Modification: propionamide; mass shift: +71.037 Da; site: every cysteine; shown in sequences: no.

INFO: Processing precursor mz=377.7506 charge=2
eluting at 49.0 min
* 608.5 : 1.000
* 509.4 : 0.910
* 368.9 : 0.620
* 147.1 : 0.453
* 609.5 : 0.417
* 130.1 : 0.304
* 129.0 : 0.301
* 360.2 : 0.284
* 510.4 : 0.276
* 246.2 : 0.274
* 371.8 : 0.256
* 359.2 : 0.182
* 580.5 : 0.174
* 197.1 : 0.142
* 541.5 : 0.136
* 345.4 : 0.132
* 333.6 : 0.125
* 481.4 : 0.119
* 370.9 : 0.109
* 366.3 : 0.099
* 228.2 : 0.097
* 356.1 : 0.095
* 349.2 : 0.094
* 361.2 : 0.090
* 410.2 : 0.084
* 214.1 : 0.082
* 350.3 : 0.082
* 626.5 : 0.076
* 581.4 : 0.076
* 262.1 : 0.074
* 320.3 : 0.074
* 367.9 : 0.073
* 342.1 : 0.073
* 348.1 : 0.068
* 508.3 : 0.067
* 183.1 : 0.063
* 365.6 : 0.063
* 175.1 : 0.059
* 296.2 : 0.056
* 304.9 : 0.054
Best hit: GRPVVVK - 0.80; else RGPVVVK - 0.20
The evidence is split between these peptides.
Annotated peaks (first sequence): 147.1 is y1 | 197.1 is b2-NH3 | 214.1 is b2 | 228.2 is y2-H2O | 246.2 is y2 | 345.4 is y3 | 368.9 is p-H2O 2+ | 410.2 is b4 | 509.4 is b5 | 510.4 is b5 iso1 | 541.5 is y5 | 608.5 is b6 | 609.5 is b6 iso1

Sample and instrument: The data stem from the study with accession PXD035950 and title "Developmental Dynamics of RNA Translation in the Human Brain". Organism of origin: Homo sapiens. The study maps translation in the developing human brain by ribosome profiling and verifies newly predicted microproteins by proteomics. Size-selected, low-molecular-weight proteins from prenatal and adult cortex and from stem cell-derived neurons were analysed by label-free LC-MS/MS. Sample conditions: material: neurons. Enzyme used for proteolysis: trypsin. Instrument: LTQ Orbitrap Velos; fragmentation: CID. MS2 resolution: low (0.5 m/z tolerance).